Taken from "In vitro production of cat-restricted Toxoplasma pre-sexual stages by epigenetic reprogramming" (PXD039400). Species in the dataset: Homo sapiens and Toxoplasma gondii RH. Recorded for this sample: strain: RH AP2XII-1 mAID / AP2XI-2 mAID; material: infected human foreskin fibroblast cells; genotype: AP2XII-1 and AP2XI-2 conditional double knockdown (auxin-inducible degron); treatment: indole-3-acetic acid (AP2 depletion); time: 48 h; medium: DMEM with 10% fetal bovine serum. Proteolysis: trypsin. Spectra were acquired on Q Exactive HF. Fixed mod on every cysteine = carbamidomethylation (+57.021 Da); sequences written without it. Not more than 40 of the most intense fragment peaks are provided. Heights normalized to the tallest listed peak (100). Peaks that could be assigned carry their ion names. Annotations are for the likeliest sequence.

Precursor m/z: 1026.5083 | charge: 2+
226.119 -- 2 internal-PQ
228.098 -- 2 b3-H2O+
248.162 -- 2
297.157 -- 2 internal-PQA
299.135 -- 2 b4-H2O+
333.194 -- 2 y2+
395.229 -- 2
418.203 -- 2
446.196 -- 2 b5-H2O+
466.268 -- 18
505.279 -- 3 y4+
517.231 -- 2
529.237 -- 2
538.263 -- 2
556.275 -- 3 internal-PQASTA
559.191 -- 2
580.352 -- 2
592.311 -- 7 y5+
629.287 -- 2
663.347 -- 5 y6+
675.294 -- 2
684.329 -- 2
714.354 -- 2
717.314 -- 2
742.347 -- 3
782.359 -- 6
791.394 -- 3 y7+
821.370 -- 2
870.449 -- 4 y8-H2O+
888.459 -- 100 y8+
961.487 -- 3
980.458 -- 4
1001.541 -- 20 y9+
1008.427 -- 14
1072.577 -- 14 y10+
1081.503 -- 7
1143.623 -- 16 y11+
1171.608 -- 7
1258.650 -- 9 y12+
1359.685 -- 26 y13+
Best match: ASSAFTQTDAALPQASTAWK, very strong, 99%
Formula: C90H138N24O31
Share of listed intensity explained: 71%
Bond coverage: 11 of 19
Order not fixed by the main ion series: A1-Q7, T17-A18, W19-K20